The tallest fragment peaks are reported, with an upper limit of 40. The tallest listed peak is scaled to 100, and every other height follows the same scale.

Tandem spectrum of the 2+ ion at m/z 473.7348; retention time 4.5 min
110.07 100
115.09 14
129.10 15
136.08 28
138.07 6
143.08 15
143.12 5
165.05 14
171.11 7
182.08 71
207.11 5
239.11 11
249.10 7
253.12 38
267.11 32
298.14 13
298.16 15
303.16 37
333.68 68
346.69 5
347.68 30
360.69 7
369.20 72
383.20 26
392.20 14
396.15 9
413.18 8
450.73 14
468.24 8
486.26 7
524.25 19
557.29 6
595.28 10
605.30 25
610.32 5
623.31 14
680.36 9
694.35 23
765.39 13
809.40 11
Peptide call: HEEKVAAY (confident)
Monoisotopic mass: 945.4556 Da
Cleavages seen: 7 of 7
Species: Homo sapiens
Precursor neutral mass: 945.455 Da
Order taken from the database: none
Ions assigned: y1 at 182.08, y2 at 253.12, y6 at 680.36, y7 at 809.40, b2 at 267.11, b3 at 396.15, b4 at 524.25, b5 at 623.31, b6 at 694.35, b6^2 at 347.68, b7 at 765.39, b7^2 at 383.20, b2-18 at 249.10, b5-18 at 605.30, b5-18^2 at 303.16, a2 at 239.11, int AA-28 at 115.09, int AA at 143.08, int VA-28 at 143.12, int VA at 171.11, int EEKV at 486.26, Imm-H at 110.07, Imm-Y at 136.08

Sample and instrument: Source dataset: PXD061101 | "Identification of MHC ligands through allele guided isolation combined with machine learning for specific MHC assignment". Sample species: Homo sapiens. The sample: strain: LP-1; material: cell line MHC class I immunopeptides; extract: 20% acetonitrile C18 elution. No protease digestion was performed before the peptides were measured. The measurements used Q Exactive as the mass spectrometer and HCD for fragmentation.